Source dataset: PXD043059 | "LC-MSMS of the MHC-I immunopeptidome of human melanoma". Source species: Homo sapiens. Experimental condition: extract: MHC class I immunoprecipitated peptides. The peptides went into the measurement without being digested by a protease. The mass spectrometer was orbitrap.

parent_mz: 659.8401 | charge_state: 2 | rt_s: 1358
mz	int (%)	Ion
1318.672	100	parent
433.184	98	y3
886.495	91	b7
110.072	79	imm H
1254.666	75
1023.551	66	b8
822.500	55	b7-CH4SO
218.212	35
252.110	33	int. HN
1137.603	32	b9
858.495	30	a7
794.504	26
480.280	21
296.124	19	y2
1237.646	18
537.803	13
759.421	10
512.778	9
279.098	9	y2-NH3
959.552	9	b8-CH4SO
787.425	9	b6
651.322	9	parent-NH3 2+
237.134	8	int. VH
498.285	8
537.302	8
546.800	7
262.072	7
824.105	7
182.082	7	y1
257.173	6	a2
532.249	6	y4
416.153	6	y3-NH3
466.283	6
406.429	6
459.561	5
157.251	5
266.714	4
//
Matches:
1. RQM(ox)KNIVHNY	fairly high, 90%
PTMs: oxidation on M3
Molecular formula: C56H91N19O16S
Monoisotopic mass: 1317.6612 Da
Precursor mass error: +3.4 ppm
Explained intensity: 71%
Backbone bonds with an ion: 4 of 9
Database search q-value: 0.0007
From protein: Epsin-1 (EPN1, Q9Y6I3)
Protein's organism: Homo sapiens
Measured neutral mass: 1317.666 Da